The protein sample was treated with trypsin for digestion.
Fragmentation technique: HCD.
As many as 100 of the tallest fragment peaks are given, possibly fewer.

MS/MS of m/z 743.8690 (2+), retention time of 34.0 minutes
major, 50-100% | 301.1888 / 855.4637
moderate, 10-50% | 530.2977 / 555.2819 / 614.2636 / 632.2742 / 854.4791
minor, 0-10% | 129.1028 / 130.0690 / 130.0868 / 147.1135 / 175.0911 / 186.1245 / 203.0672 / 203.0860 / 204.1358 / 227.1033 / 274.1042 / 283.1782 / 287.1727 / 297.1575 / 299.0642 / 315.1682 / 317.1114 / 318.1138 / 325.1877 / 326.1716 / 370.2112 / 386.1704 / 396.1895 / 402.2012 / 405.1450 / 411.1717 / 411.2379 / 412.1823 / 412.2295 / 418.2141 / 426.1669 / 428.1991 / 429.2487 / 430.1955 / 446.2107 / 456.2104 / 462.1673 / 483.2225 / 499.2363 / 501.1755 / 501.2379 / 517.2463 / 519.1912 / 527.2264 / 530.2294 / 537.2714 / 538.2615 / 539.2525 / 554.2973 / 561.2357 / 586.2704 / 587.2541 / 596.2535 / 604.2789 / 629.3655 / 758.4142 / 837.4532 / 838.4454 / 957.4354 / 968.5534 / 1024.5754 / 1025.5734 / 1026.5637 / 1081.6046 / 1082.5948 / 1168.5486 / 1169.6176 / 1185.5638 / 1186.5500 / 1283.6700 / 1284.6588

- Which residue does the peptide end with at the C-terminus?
  K (lysine).

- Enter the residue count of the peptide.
  15 residues in total.

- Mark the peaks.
  - y1-H2O, 129.1028
- y1-NH3, 130.0868
- y1, 147.1135
- a2, 175.0911
- y2-H2O, 186.1245
- int(DS), 203.0672
- b2, 203.0860
- y2, 204.1358
- int(PQ[+0.9840]), 227.1033
- int(ADS), 274.1042
- y3-H2O, 283.1782
- y3, 301.1888
- int(SGGL), 315.1682
- int(DSGG), 317.1114
- b3, 318.1138
- int(GGLP), 325.1877
- int(PQ[+0.9840]V), 326.1716
- b4, 405.1450
- y4-H2O, 411.2379
- y4, 429.2487
- b5, 462.1673
- b6-H2O, 501.1755
- b6, 519.1912
- y5, 530.2977
- int(PQ[+0.9840]VTQ), 555.2819
- a7, 604.2789
- b7-H2O, 614.2636
- y6, 629.3655
- b7, 632.2742
- y7, 758.4142
- y8-H2O, 837.4532
- y8-NH3, 838.4454
- y8, 855.4637
- b10, 957.4354
- y9, 968.5534
- y10, 1025.5734
- y11, 1082.5948
- b12-H2O, 1168.5486
- y12, 1169.6176
- b12, 1186.5500
- y13, 1284.6588

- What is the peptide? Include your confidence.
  {"MADSGGLPQ[+0.9840]VTQPGK": "secure"}

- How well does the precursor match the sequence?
  The error is +6.8 ppm relative to the theoretical m/z of 743.8639.

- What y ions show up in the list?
  y1, y2, y3, y4, y5, y6, y7, y8, y9, y10, y11, y12 and y13.

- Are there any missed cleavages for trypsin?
  Missed sites: 0.

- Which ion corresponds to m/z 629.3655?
  The identity of the m/z 629.3655 peak is y6: the last 6 residues (VTQPGK), charge 1+.